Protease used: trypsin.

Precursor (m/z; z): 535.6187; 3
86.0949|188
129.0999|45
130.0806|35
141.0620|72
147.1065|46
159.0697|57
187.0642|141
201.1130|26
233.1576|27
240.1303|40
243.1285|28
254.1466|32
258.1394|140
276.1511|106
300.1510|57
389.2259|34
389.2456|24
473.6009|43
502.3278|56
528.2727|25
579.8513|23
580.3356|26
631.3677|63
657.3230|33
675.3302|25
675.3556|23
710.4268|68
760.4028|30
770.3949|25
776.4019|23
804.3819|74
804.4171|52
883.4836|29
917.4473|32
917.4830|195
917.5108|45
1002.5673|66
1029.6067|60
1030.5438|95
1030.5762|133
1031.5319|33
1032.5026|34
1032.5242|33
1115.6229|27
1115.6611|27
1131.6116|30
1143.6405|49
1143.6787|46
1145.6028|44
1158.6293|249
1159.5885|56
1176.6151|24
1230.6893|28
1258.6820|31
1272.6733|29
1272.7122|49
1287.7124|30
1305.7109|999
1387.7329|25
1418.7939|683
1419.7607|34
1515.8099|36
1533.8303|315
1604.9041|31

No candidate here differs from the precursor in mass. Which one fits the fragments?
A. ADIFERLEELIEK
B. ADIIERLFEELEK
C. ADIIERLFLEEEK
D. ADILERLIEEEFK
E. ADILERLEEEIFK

A = ADIFERLEELIEK. Looking at matched b and y ions, we get 11 for A, 6 for B, 5 for C, 4 for D and 4 for E.

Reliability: 0.99
Fragment matches: y10 1305.7109, y11 1418.7939, y12 1533.8303, y9 1158.6293, Imm-L/I 86.0949, y2 276.1511, y5 631.3677, y8 1029.6067, b3 300.1510, y4 502.3278, y11^3+ 473.6009, y12-18 1515.8099, y10-18 1287.7124, y6 760.4028, y3 389.2456